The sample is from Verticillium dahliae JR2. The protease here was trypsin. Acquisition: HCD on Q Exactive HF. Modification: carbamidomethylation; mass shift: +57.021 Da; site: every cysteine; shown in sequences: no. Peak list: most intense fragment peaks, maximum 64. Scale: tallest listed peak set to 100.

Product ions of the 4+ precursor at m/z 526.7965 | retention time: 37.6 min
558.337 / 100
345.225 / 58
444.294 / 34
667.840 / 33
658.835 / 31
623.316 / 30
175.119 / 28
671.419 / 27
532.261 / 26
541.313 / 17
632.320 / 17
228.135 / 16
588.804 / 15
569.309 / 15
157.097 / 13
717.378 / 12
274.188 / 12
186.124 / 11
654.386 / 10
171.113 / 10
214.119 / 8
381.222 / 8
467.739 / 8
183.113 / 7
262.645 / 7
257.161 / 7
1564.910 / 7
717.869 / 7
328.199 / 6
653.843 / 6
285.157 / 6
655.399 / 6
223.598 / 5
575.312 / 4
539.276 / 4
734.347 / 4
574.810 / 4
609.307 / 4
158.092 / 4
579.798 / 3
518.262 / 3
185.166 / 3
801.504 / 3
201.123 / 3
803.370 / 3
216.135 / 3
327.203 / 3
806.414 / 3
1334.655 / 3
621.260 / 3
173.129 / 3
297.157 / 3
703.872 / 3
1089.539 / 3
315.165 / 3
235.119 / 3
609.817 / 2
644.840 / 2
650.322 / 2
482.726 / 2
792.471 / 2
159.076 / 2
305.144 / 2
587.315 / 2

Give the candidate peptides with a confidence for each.
VGASKPHEQELSAVINVAVR
Probability correct: 99%

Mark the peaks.
558.337 = y5+, 345.225 = y3+, 444.294 = y4+, 667.840 = b13++, 658.835 = b13-H2O++, 623.316 = b12-H2O++, 175.119 = y1+, 671.419 = y6+, 532.261 = b10++, 541.313 = y5-NH3+, 632.320 = b12++, 228.135 = b3+, 588.804 = b11++, 157.097 = b2+, 717.378 = b14++, 274.188 = y2+, 186.124 = int. NV-CO, 171.113 = int. AV, 214.119 = int. NV, 467.739 = b9++, 183.113 = int. LS-H2O, 257.161 = y2-NH3+, 328.199 = y3-NH3+, 285.157 = int. NVA, 734.347 = int. PHEQEL, 158.092 = y1-NH3+, 579.798 = b11-H2O++, 201.123 = int. LS, 216.135 = int. SK, 327.203 = int. VIN, 806.414 = b8+, 621.260 = int. PHEQE, 173.129 = int. LS-CO, 297.157 = b4-H2O+, 315.165 = b4+, 235.119 = int. PH, 159.076 = int. AS, 587.315 = b17+++

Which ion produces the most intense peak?
The peak at m/z 558.337 comes from y5+, that is, the last 5 residues (NVAVR), charge 1+.